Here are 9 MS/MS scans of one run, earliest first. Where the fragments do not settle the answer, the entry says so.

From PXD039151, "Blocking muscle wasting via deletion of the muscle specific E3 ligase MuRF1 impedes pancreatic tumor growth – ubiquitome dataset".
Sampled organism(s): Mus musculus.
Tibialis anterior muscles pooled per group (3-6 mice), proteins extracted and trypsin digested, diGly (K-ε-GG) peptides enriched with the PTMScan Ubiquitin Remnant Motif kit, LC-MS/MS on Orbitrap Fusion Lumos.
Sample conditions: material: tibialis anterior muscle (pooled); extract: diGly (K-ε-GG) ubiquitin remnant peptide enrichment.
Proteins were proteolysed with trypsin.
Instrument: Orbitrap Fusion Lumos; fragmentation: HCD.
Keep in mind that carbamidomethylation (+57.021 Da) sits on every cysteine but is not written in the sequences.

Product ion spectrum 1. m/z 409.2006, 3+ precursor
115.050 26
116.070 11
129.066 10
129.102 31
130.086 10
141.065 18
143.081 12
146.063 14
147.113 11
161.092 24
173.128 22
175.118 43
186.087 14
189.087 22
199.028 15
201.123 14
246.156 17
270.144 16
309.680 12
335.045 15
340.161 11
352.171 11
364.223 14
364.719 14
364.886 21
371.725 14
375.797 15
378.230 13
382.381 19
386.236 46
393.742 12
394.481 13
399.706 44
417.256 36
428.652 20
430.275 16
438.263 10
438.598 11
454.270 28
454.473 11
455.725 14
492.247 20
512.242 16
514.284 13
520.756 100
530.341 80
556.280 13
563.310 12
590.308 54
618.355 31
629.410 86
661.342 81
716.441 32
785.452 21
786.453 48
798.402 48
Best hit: GGAGGQHACAIAR 99%
Mass error: +1.5 ppm
Matched intensity: 35%
Cleavages seen: 9 of 12
Cleavage: one end was not made by the enzyme
Ion assignments:
115.050,b2
175.118,y1
186.087,b3
246.156,y2
399.706,y7(2+)
430.275,y4
492.247,y9(2+)
512.242,y10-NH3(2+)
520.756,y10(2+)
556.280,y11(2+)
590.308,y5
661.342,y6
798.402,y7

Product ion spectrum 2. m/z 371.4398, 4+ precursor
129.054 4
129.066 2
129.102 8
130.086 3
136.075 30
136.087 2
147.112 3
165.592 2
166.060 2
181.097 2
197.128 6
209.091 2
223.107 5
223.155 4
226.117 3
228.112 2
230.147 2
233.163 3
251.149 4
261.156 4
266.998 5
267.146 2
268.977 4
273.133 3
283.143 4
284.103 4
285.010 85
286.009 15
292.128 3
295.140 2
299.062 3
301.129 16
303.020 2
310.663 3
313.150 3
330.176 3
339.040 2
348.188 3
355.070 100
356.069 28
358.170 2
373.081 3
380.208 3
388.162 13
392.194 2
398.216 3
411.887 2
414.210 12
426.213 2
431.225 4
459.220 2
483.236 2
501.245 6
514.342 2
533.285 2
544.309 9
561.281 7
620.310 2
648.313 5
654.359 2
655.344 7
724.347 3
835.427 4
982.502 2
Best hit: SYHIFYQITS[Dehydrated]NK 65%; else SYHIFYQIT[Dehydrated]SNK 20%
The peaks do not settle the modification site.
Ion assignments for the first candidate:
129.102,y1-H2O
130.086,y1-NH3
136.075,imm(Y)
147.112,y1
165.592,y3(2+)
223.107,a2
261.156,y2
313.150,y3-NH3
330.176,y3
388.162,b3
398.216,internal-HIF
414.210,internal-YHI
431.225,y4
483.236,b4-H2O
501.245,b4
544.309,y5
561.281,internal-YHIF
648.313,b5
654.359,y6-H2O
655.344,y6-NH3
835.427,y7
982.502,y8

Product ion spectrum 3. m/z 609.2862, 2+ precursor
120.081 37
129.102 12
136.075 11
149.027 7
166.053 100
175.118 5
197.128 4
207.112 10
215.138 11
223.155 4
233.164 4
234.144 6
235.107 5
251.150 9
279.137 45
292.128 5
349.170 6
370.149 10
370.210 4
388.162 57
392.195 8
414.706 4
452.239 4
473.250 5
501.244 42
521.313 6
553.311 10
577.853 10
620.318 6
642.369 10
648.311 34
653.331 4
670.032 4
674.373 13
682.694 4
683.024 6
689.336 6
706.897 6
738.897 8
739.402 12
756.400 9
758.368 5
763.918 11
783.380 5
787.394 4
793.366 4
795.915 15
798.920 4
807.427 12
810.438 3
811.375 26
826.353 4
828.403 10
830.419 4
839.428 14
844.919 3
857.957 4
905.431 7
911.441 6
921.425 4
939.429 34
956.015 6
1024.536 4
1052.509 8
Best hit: SYHIFYQIM[Oxidation] 99%
Mass error: -0.7 ppm
Matched intensity: 61%
Cleavages seen: 6 of 8
Cleavage: one end was not made by the enzyme
Ion assignments:
120.081,imm(F)
136.075,imm(Y)
166.053,y1
215.138,y2-CH4SO
223.155,internal-HI-CO
251.150,internal-HI
279.137,y2
292.128,internal-YQ
370.149,b3-H2O
388.162,b3
473.250,a4
501.244,b4
620.318,a5
648.311,b5
653.331,y5-CH4SO
783.380,a6
793.366,b6-H2O
811.375,b6
911.441,a7
921.425,b7-H2O
939.429,b7
1052.509,b8

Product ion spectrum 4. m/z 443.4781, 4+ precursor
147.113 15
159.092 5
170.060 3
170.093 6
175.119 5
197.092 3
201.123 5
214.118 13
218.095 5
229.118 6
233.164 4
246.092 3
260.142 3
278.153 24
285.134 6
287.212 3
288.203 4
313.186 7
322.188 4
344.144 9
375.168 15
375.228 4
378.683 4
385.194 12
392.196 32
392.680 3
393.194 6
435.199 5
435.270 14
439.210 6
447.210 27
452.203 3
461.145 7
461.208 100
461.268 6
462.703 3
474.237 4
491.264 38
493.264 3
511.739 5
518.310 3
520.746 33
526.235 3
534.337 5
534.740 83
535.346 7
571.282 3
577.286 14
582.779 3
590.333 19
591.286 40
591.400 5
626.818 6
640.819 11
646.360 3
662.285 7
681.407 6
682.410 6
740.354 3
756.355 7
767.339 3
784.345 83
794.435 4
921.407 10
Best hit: [Formyl]-FREWHHFLVVNMK 60%; else something unlisted 40%
Ion assignments:
147.113,y1
159.092,imm(W)
214.118,internal-VN
218.095,internal-NM-CO
246.092,internal-NM
260.142,y2-H2O
278.153,y2
285.134,internal-HF
313.186,internal-VVN
375.168,y3-NH3
392.196,y3
392.680,b5(2+)
452.203,b6-H2O(2+)
474.237,y4-NH3
491.264,y4
526.235,b7-NH3(2+)
534.740,b7(2+)
590.333,y5
591.286,b8(2+)
640.819,b9(2+)
756.355,a5
784.345,b5
921.407,b6

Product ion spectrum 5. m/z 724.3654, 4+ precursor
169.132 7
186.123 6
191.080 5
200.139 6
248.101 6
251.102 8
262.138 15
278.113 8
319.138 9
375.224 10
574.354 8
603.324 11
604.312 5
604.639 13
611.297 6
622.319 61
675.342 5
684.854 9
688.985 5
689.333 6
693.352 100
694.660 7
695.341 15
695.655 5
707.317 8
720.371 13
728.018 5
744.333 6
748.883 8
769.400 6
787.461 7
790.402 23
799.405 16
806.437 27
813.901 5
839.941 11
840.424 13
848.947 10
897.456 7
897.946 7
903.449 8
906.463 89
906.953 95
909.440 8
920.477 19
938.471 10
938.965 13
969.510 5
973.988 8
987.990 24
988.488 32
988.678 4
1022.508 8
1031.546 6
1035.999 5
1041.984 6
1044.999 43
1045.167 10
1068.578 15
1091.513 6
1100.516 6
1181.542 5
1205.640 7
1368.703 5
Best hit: GKVEAHFSLVHYAGTVDYNIAGW[Trp->Kynurenin]LDK 85%; else something unlisted 15%
Mass error: -2.6 ppm
Matched intensity: 69%
Cleavages seen: 17 of 25
Ion assignments:
186.123,b2
248.101,internal-GW[Trp->Kynurenin]
262.138,y2
278.113,internal-YN
319.138,internal-AGW[Trp->Kynurenin]
375.224,y3
603.324,b11(2+)
604.312,b6-H2O
604.639,b17(3+)
622.319,b6
675.342,y6-H2O
684.854,b12(2+)
693.352,y6
720.371,b13(2+)
748.883,b14(2+)
769.400,b7
790.402,b15-H2O(2+)
799.405,b15(2+)
806.437,y7
839.941,b16-H2O(2+)
840.424,b16-NH3(2+)
848.947,b16(2+)
897.456,b17-H2O(2+)
897.946,b17-NH3(2+)
903.449,y8-NH3
906.463,b17(2+)
920.477,y8
969.510,b9
987.990,b18(2+)
988.488,b18(2+) isotope
1035.999,b19-H2O(2+)
1044.999,b19(2+)
1068.578,b10
1181.542,y10-NH3
1205.640,b11
1368.703,b12

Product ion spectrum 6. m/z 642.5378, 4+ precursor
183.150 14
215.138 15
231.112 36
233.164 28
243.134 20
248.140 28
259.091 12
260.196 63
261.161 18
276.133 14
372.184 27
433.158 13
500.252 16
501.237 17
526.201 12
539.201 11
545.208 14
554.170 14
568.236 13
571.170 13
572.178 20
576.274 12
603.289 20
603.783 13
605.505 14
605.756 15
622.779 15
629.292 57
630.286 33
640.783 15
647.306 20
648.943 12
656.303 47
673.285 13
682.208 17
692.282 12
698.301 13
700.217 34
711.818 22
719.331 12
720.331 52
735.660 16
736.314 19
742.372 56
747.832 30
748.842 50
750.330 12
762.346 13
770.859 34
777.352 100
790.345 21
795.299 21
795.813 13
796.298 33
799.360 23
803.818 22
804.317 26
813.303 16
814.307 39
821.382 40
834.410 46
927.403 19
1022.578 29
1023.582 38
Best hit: QFLEELLTTQCDRFSQEEIK plus an iron(III) ion in place of three protons (+52.911 Da), site not determined 40%; else something unlisted 60%
Ion assignments:
248.140,a2
260.196,y2
276.133,b2
571.170,b4
647.306,y10-H2O(2+)
656.303,y10(2+)
682.208,b5-H2O
700.217,b5
711.818,y11-NH3(2+)
720.331,y11(2+)
762.346,y12-NH3(2+)
770.859,y12(2+)
795.299,b6-H2O
813.303,b6
821.382,y13(2+)

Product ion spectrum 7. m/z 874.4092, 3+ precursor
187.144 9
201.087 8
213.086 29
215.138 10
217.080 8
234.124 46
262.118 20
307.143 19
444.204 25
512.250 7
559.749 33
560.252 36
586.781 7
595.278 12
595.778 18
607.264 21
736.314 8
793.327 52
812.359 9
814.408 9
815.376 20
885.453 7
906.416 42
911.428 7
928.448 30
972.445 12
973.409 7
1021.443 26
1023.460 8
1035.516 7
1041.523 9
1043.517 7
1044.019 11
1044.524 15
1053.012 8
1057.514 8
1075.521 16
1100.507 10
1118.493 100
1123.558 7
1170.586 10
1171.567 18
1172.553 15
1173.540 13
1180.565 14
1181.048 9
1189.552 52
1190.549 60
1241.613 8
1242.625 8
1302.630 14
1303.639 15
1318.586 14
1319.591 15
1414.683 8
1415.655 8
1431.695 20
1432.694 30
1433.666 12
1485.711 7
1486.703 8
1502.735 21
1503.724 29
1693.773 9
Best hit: NFDTSLHIFN[Deamidated]LEAPDIGEYHCK 90%
Mass error: +5.9 ppm
Matched intensity: 78%
Cleavages seen: 16 of 21
Ion assignments:
201.087,internal-EA
213.086,internal-PD
217.080,internal-DT
234.124,a2
262.118,b2
307.143,y2
444.204,y3
559.749,y9(2+)
560.252,y9(2+) isotope
586.781,b10-H2O(2+)
595.278,y10(2+)
595.778,b10(2+)
607.264,y4
736.314,y5
793.327,y6
815.376,b7
906.416,y7
911.428,b8-NH3
928.448,b8
972.445,y16(2+)
1021.443,y8
1057.514,b9-H2O
1075.521,b9
1118.493,y9
1172.553,b10-H2O
1173.540,b10-NH3
1180.565,y20(2+)
1189.552,y10
1190.549,b10
1303.639,b11
1318.586,y11
1319.591,y11 isotope
1414.683,b12-H2O
1415.655,b12-NH3
1432.694,b12
1485.711,b13-H2O
1486.703,b13-NH3
1503.724,b13
1693.773,y14

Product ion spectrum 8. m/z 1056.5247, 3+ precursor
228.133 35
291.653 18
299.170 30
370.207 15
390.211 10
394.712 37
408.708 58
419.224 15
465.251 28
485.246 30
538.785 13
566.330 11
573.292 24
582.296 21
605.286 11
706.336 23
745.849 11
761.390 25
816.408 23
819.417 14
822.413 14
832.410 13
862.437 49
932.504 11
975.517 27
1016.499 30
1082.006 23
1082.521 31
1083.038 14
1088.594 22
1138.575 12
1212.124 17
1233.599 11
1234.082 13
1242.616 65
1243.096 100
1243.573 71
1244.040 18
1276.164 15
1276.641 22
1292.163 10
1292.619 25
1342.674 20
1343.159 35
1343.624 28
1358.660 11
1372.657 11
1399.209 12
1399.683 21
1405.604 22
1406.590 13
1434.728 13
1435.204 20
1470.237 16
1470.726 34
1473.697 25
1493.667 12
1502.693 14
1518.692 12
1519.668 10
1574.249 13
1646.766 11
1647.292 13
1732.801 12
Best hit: VQAALTVPSHPYGITLLN[Deamidated]CDGHSMTLGWK 55%; else something unlisted 45%
Ion assignments:
228.133,b2
299.170,b3
370.207,b4
390.211,y3
566.330,b6-H2O
822.413,y7
1016.499,y9
1082.521,y19(2+)
1234.082,y22-H2O(2+)
1243.096,y22(2+)
1292.619,y23(2+)
1343.159,y24(2+)
1399.683,y25(2+)
1406.590,y12
1435.204,y26(2+)
1470.726,y27(2+)
1502.693,b28-NH3(2+)
1519.668,y13

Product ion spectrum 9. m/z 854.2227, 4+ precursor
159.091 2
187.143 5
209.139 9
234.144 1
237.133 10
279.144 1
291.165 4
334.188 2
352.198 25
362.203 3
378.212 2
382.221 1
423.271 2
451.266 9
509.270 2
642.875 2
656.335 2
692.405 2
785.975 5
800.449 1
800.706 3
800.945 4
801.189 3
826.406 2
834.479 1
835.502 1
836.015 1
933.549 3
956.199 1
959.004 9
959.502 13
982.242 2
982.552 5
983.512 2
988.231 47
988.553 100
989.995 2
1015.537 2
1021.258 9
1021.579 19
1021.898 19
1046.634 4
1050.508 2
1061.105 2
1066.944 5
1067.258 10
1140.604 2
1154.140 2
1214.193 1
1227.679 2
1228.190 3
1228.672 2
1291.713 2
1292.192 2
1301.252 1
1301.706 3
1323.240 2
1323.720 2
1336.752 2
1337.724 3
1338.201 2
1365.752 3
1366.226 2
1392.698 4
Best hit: no confident match